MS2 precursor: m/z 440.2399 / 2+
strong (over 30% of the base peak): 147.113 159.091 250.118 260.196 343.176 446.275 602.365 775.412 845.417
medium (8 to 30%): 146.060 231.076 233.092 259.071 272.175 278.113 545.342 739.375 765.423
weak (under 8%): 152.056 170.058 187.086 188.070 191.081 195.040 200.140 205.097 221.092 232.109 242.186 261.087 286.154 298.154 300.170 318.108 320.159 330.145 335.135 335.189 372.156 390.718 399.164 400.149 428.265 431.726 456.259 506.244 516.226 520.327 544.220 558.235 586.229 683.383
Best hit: NYGVWLK, confident
Modified residues: none
Molecular formula: C43H62N10O10
Calculated monoisotopic mass: 878.4650 Da
Precursor error: +0.2 ppm
Bond coverage: 6 of 6
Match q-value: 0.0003
Source protein: Large ribosomal subunit protein eL20 (rpl-18A, O44480)
Annotation: 147.113 y1, 260.196 y2, 446.275 y3, 545.342 y4, 602.365 y5, 765.423 y6, 278.113 b2, 335.135 b3, 242.186 y2-H2O, 428.265 y3-H2O, 261.087 b2-NH3, 318.108 b3-NH3, 250.118 a2, 431.726 prec-NH3^2, 221.092 int YG, 272.175 int WL-CO, 286.154 int VW, 300.170 int WL, 320.159 int YGV, 343.176 int GVW, 456.259 int GVWL, 159.091 immonium W

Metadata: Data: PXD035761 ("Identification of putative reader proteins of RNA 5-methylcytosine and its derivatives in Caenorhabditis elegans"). This sample is of Caenorhabditis elegans origin. Proteolysis was carried out with trypsin. Tandem mass spectra were obtained on Q Exactive. The software merged each recognised isotope cluster into one peak at charge 1.